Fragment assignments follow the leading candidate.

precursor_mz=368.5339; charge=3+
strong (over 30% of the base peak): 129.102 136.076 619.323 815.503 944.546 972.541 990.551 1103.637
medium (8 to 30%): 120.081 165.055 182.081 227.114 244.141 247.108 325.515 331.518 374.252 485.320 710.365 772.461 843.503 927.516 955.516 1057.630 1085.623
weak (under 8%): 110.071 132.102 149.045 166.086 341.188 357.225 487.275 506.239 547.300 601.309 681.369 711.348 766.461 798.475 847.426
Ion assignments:
- 110.071: imm H
- 120.081: b2-H2O 2+
- 136.076: imm Y
- 182.081: y1
- 341.188: b6 2+
- 681.369: b6
- 710.365: y6
- 847.426: y7
Suggested sequence: KQHLSSLQY 90%
Modifications: none
Formula: C49H78N14O15
Monoisotopic mass: 1102.5771 Da
Precursor error: +2.5 ppm
Matched intensity: 13%
Backbone bonds with an ion: 4 of 8
Neutral mass: 1102.580 Da
Stretches of unproven order: K1-Q2, L4-S6, L7-Q8
Apparently also in the isolation window: SRLKMRAEL [z=3] - y1 132.102, b2 244.141, b3 357.225, b4 485.320, y5 619.323, b6 772.461, b7 843.503, b8 972.541

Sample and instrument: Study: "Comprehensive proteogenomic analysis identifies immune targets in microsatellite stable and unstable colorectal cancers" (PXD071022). Sample origin: Homo sapiens. Recorded for this sample: material: primary tumor tissue (colon); clinical group: colorectal adenocarcinoma; extract: HLA class I peptides (W6/32 immunoprecipitation). The analysis was done without digesting the sample with a protease. The mass spectrometer used for acquisition was Orbitrap Ascend.